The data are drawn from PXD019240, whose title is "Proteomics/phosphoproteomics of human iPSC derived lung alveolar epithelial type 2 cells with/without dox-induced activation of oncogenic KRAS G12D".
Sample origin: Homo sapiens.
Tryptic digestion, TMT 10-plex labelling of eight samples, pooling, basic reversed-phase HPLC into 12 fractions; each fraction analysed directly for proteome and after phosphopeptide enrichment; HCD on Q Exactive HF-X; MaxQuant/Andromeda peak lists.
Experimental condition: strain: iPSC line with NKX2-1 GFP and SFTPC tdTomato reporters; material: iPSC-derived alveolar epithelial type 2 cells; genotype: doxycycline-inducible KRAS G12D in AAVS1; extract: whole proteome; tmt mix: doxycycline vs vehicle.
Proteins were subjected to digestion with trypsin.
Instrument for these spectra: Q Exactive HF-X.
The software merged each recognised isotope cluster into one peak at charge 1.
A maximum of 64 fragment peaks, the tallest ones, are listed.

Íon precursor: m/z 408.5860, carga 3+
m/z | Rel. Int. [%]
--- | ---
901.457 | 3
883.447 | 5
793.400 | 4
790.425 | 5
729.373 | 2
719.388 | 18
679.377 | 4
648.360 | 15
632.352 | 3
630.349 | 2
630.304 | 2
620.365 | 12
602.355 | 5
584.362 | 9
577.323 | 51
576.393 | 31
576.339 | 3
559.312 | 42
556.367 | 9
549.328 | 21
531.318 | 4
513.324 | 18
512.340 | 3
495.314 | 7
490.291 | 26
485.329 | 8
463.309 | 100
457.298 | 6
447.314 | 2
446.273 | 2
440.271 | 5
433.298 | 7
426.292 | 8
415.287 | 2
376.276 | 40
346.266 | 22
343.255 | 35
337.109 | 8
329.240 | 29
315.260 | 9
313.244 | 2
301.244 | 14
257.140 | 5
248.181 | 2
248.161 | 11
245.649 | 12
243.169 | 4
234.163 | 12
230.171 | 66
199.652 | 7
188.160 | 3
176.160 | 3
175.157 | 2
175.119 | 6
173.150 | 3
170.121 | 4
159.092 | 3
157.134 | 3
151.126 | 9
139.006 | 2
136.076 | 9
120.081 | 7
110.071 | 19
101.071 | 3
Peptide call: (+229.16)-LM(+15.99)SAISK(+229.16) 99%
Chemical formula: C48[13C]8H100N10[15N]2O15S; Calculated mass: 1222.7361 Da; Cleavages seen: 6 of 6; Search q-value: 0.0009; Species: Homo sapiens; Measured neutral mass: 1222.736 Da; Stretches of unproven order: none
What each peak is:
ion	m/z
y2	463.309
cleaved tag	230.171
b3	577.323
b3-H2O	559.312
y1	376.276
b1	343.255
y3	576.393
b2	490.291
a3	549.328
b3-CH4SO	513.324
b4	648.360
a4	620.365
a1	315.260
b4-CH4SO	584.362
b2-CH4SO	426.292
b4-H2O	630.349